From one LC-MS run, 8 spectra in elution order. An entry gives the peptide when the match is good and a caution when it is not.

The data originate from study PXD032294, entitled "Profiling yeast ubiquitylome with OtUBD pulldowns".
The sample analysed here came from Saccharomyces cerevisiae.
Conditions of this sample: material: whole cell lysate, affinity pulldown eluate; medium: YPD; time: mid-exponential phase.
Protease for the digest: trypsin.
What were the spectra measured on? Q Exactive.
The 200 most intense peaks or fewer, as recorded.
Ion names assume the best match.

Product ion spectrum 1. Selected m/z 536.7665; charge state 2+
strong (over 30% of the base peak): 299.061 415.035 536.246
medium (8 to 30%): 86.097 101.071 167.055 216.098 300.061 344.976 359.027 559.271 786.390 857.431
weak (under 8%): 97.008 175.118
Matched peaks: 559.271 -> y5, 786.390 -> y7, 857.431 -> y8, 216.098 -> b2, 86.097 -> Imm-L/I
Peptide: TNANLPEGEK
Assignment confidence: 0.90

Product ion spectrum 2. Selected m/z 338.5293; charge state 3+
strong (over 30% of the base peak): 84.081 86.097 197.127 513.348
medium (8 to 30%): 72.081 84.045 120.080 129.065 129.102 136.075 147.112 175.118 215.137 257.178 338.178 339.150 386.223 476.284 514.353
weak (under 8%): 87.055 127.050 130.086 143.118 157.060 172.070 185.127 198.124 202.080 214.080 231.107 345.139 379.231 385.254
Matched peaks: 147.112 -> y1, 513.348 -> y4, 257.178 -> y4 2+, 386.223 -> y8 2+, 129.102 -> y1-H2O, 130.086 -> y1-NH3, 215.137 -> a2, 172.070 -> internal GGG, 84.045 -> Imm-E-H2O, 84.081 -> Imm-K-NH3, 86.097 -> Imm-L/I, 514.353 -> y4 iso1
Peptide: EIGGGSPIRK
Assignment confidence: 0.65

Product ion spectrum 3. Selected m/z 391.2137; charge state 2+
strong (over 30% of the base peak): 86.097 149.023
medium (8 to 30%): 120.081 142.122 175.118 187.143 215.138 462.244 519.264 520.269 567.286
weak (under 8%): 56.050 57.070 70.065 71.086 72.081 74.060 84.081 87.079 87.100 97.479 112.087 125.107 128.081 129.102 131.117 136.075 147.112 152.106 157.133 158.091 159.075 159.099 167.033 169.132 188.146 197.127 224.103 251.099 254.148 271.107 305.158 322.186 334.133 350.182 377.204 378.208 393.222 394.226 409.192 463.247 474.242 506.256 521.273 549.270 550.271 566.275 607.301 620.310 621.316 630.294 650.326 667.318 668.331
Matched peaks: -
Peptide: none found

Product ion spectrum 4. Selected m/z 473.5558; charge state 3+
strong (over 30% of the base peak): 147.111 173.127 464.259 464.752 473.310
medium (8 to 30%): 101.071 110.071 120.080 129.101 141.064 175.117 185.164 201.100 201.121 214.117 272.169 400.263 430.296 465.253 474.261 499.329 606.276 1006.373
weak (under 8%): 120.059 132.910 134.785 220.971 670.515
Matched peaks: 175.117 -> y1, 606.276 -> y5, 1006.373 -> y8, 201.121 -> b2, 173.127 -> a2, 110.071 -> Imm-H
Peptide: TVIVC(+45.99)NHSNTER
Assignment confidence: 0.70

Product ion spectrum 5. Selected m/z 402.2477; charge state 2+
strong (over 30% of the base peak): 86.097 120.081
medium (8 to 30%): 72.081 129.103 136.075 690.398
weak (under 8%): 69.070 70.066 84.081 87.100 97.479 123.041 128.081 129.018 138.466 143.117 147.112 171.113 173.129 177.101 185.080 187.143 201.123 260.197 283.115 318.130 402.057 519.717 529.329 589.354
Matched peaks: -
Peptide: unidentified

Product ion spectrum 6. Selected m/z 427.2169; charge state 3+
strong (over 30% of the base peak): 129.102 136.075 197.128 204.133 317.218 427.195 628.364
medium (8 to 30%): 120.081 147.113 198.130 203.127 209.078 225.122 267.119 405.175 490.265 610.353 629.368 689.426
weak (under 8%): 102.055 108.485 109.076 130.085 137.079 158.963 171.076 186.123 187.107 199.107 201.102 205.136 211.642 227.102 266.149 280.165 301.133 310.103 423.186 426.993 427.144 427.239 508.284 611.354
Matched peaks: -
Peptide: no reliable match

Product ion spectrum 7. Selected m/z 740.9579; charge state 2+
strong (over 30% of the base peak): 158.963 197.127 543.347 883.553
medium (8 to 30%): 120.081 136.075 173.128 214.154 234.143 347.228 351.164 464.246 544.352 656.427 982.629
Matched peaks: 234.143 -> y2, 347.228 -> y3, 543.347 -> y5, 656.427 -> y6, 883.553 -> y8, 982.629 -> y9, 214.154 -> a2, 197.127 -> internal PV, 544.352 -> y5 iso1
Peptide: QLGSLVNIIPVISK
Assignment confidence: 0.90

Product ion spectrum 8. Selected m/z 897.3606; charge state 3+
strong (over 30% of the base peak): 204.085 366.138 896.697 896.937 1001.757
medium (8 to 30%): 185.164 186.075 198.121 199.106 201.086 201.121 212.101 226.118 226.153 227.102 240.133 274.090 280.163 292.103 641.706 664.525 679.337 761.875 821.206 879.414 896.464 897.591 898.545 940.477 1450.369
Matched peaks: -
Peptide: unknown